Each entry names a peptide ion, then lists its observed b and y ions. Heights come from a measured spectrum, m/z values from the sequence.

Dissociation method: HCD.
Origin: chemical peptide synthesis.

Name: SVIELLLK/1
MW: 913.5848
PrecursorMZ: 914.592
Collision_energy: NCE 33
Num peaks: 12
147.113 9 y1
187.108 15 b2
260.197 18 y2
300.192 27 b3
373.281 28 y3
429.234 100 b4
486.365 30 y4
542.318 90 b5
615.408 14 y5
655.403 32 b6
728.492 9 y6
768.487 5 b7

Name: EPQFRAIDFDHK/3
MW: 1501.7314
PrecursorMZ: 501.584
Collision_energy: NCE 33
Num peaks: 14
147.113 21 y1
273.637 10 y4^2
284.172 100 y2
331.151 6 y5^2
399.199 16 y3
501.262 35 y8^2
546.267 36 y4
574.796 57 y9^2
638.825 25 y10^2
661.294 70 y5
678.820 3 b11^2
687.352 2 y11^2
774.378 9 y6
845.415 8 y7

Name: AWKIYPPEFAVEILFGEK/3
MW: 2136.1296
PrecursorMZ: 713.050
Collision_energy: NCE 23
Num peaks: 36
147.113 10 y1
258.124 13 b2
333.177 23 y3
380.213 13 b6^2
386.219 3 b3
428.739 13 b7^2
467.766 16 y8^2
480.245 45 y4
493.261 16 b8^2
499.303 10 b4
503.284 6 y9^2
566.795 35 b9^2
576.819 16 y10^2
593.329 32 y5
602.313 52 b10^2
641.340 6 y11^2
651.848 19 b11^2
662.366 61 b5
689.866 10 y12^2
706.413 55 y6
716.369 23 b12^2
738.393 77 y13^2
759.419 13 b6
772.911 13 b13^2
819.924 3 y14^2
829.453 10 b14^2
835.456 100 y7
902.987 6 b15^2
934.524 65 y8
940.514 10 y16^2
985.514 29 b8
1005.562 35 y9
1132.583 10 b9
1152.630 16 y10
1203.620 16 b10
1378.725 3 y12

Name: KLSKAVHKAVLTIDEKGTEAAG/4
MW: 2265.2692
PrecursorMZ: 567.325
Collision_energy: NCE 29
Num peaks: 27
147.076 94 y2
218.114 9 y3
242.186 22 b2
382.742 3 b7^2
426.275 12 b12^3
446.790 22 b8^2
457.313 5 b4
463.970 11 b13^3
482.309 19 b9^2
502.312 6 b14^3
531.843 42 b10^2
588.385 56 b11^2
607.031 5 b17^3
638.909 56 b12^2
640.714 14 b18^3
683.728 80 b19^3
695.451 33 b13^2
707.407 100 b20^3
731.086 5 b21^3
752.964 28 b14^2
762.363 8 y8
764.478 11 b7
817.485 30 b15^2
877.390 27 y9
881.533 11 b16^2
960.568 6 b18^2
990.474 6 y10